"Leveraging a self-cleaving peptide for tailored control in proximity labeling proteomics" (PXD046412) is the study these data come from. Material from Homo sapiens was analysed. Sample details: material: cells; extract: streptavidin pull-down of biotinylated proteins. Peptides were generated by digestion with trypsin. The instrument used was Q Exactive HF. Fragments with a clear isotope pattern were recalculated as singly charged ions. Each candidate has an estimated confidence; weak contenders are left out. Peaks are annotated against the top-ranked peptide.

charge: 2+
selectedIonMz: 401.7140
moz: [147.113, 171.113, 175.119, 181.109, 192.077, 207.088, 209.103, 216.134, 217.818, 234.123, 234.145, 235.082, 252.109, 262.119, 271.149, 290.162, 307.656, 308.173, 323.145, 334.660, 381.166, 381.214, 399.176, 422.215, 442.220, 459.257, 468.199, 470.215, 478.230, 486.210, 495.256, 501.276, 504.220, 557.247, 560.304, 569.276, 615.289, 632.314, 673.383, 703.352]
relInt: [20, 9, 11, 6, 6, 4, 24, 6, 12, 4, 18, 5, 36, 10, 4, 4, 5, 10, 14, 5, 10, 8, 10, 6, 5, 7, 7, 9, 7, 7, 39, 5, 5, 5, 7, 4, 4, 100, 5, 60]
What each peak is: 147.11: y1; 234.15: y2; 381.21: y3; 495.26: y4; 632.31: y5; 703.35: y6; 171.11: b2; 308.17: b3; 422.22: b4; 216.13: y2-18; 478.23: y4-17; 615.29: y5-17; 307.66: y5-18^2; 290.16: b3-18; 181.11: internal AH-28; 209.10: internal AH; 234.12: internal NF-28; 252.11: internal HN; 262.12: internal NF; 323.15: internal AHN; 399.18: internal HNF; 470.22: internal AHNF; 486.21: internal HNFS
Candidate: VAHNFSK, probability 0.99
Modifications: none
Chemical formula: C36H55N11O10
Calculated monoisotopic mass: 801.4133 Da
Explained intensity: 80%
Backbone bonds with an ion: 6 of 6
Organism: Homo sapiens